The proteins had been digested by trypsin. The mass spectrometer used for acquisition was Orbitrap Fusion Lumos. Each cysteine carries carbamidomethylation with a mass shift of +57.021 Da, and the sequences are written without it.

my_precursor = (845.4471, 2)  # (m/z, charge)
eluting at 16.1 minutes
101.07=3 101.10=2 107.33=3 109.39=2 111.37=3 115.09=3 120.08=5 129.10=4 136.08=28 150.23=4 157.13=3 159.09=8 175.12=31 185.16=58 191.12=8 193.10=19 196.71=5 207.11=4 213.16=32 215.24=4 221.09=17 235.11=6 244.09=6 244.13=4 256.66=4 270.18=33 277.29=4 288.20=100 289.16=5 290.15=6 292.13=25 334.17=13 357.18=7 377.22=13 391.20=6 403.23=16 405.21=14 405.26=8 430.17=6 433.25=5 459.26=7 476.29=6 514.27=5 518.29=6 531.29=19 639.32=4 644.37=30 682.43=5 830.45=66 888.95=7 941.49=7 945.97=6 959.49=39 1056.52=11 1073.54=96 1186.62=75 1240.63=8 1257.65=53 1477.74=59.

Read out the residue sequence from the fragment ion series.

Precursor m/z = 845.4471, charge = 2+, neutral mass = 1688.880 Da.

y ions in order from the C-terminus, measured from water plus a proton (19.018):
y1 175.12: +156.10 = R
y2 288.20: +113.08 = L/I
y3 403.23: +115.03 = D
y4 531.29: +128.06 = Q
y5 644.37: +113.08 = L/I
y6 830.45: +186.08 = W
y7 959.49: +129.04 = E
y8 1073.54: +114.05 = N
y9 1186.62: +113.08 = L/I
y10 1257.65: +71.03 = A
y12 1477.74: +220.09 = a gap that may be G + Y (this step gives no order)
Step from the last y ion to MH+: 212.15 = a gap that may be L/I + V (this step gives no order)

b ions read from the N-terminal end; the starting point is a proton (1.007):
b2 213.16: +212.15 = a gap that may be L/I + V (this step gives no order)
b3 270.18: +57.02 = G
b4 433.25: +163.07 = Y

Putting the steps together: <212.15>GYALNEWLQDLR. This is not a full sequence. Leu and Ile weigh the same, so both are written L.

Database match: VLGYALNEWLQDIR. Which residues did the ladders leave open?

Gap 212.15 -> VL (212.152)
Peptide mass: 1688.889 Da (calculated).

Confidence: 90%
Explained peaks: [(175.12, "y1"), (288.20, "y2"), (403.23, "y3"), (531.29, "y4"), (644.37, "y5"), (830.45, "y6"), (959.49, "y7"), (1073.54, "y8"), (1186.62, "y9"), (1257.65, "y10"), (1477.74, "y12"), (213.16, "b2"), (270.18, "b3"), (433.25, "b4"), (514.27, "y4-NH3"), (941.49, "y7-H2O"), (1056.52, "y8-NH3"), (1240.63, "y10-NH3"), (185.16, "a2"), (193.10, "internal-GY-CO"), (207.11, "internal-YA-CO"), (221.09, "internal-GY"), (235.11, "internal-YA"), (244.09, "internal-NE"), (292.13, "internal-GYA"), (334.17, "internal-LGY"), (357.18, "internal-LNE"), (430.17, "internal-NEW"), (101.07, "Q immonium"), (136.08, "Y immonium"), (159.09, "W immonium")]